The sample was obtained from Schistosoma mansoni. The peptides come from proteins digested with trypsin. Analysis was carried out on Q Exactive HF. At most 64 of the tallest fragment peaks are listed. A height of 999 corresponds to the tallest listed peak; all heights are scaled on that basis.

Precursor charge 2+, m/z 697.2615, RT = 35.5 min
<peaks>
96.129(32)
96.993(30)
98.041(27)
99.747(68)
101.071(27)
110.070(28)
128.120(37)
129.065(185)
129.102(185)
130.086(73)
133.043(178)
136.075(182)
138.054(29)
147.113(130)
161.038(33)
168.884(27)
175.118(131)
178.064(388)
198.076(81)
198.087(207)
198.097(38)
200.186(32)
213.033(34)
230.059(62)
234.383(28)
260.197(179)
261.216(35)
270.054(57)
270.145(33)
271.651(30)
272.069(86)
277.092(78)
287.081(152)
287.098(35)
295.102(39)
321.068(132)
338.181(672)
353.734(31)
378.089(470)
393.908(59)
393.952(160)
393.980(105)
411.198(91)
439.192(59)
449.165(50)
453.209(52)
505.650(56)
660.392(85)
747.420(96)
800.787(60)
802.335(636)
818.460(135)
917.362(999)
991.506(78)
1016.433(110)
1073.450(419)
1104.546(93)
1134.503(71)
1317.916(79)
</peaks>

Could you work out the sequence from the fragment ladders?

The precursor, m/z 697.2615 with charge state 2+, has neutral mass 1392.508 Da.

Take water plus a proton (19.018) as the start and read the y series from the C-terminus:
y1 175.118: +156.100 = R
y2 338.181: +163.063 = Y
y3 453.209: +115.028 = D
y 802.335: +349.126 = a gap that may be W + Y (this step gives no order)
y 917.362: +115.027 = tentatively D
y 1016.433: +99.071 = V
y 1073.450: +57.017 = G
Difference between MH+ and the last y ion: 320.07 = tentatively C(+57.02) + C(+57.02)

Take a proton (1.007) as the start and read the b series from the N-terminus:
b2 321.068: +320.061 = tentatively C(+57.02) + C(+57.02)
b3 378.089: +57.021 = G

Result: {320.061}GV{115.027}{349.126}DYR, incomplete where a mass is shown.

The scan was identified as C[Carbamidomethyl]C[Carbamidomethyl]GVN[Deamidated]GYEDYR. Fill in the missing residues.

320.061 = C[Carbamidomethyl]C[Carbamidomethyl] (calculated 320.061)
115.027 = N[Deamidated] (calculated 115.027)
349.126 = GYE (calculated 349.127)
Total: 1392.507 Da calculated, 1392.508 Da from the precursor.

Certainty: firm, 99%
Peaks accounted for:
917.362 y7
338.181 y2
802.335 y6
378.089 b3
1073.450 y9
136.075 imm(Y)
133.043 a1
321.068 b2
175.118 y1
1016.433 y8
453.209 y3